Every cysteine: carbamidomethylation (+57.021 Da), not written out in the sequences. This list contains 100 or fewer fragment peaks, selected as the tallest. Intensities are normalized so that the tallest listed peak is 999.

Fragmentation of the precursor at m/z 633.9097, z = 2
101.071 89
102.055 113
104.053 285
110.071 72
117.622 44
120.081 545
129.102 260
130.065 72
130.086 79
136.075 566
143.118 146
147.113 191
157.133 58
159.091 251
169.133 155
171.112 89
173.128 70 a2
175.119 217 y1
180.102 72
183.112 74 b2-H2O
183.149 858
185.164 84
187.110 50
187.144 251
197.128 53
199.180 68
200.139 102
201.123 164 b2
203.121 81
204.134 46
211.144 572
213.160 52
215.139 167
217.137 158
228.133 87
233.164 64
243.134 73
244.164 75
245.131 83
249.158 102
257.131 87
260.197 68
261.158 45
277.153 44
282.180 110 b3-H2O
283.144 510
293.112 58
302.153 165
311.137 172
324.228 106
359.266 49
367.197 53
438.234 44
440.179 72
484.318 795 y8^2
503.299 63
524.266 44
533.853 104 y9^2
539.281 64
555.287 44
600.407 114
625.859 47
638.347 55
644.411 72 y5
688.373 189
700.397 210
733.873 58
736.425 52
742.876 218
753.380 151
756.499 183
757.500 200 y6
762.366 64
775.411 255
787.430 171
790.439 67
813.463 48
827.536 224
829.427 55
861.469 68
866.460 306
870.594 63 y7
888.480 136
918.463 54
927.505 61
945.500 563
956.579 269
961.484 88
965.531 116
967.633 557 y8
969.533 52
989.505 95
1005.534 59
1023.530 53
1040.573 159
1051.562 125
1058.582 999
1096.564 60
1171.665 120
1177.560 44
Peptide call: LSVPIIKDIIR - 99%
Modified residues: none
Chemical formula: C59H107N15O15
Mass error: -1.8 ppm
Bond coverage: 6 of 10
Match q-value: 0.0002
Observed mass: 1265.805 Da
Order taken from the database: L1-S2, K7-I10
Apparently also in the isolation window: FYEAGVGAIVLK, 2+, precursor 633.86. Ions: y1 (147.11) | y2 (260.20) | b2 (311.14) | y3 (359.27) | b3 (440.18) | y6 (600.41) | y8 (756.50) | y9 (827.54) | y10 (956.58)

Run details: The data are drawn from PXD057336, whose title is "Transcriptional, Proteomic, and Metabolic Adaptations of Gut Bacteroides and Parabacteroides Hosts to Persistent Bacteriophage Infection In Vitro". Digestion: trypsin. How were the spectra acquired? On Orbitrap Exploris 480, using HCD.